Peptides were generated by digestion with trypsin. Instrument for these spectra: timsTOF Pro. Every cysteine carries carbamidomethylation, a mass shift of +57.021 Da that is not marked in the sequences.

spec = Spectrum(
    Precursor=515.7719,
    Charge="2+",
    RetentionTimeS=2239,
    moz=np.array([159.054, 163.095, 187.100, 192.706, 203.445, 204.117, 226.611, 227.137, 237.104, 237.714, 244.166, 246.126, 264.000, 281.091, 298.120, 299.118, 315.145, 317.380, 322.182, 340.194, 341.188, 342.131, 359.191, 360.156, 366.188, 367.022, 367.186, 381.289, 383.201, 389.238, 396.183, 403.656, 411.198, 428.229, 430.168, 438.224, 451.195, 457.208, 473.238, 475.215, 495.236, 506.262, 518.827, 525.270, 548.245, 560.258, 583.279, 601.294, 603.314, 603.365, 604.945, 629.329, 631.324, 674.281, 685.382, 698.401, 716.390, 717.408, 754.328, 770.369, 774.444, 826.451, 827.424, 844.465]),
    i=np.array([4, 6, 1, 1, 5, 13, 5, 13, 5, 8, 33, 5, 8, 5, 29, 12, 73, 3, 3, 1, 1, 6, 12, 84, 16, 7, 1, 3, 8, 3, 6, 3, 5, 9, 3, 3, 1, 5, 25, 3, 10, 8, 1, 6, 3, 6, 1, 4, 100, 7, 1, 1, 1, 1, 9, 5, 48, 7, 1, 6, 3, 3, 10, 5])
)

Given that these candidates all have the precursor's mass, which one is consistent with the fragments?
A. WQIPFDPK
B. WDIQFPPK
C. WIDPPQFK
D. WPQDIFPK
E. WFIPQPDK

Pick A, WQIPFDPK.

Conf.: confident
Fragment matches:
ion	m/z
y2+	244.166
y3+	359.191
y4+	506.262
y5+	603.314
y6+	716.390
y7+	844.465
b2+	315.145
b3+	428.229
y2-NH3+	227.137
y7-H2O+	826.451
y7-NH3+	827.424
b2-NH3+	298.120
b3-NH3+	411.198
int PFD	360.156
int PFDP	457.208
int IPFD	473.238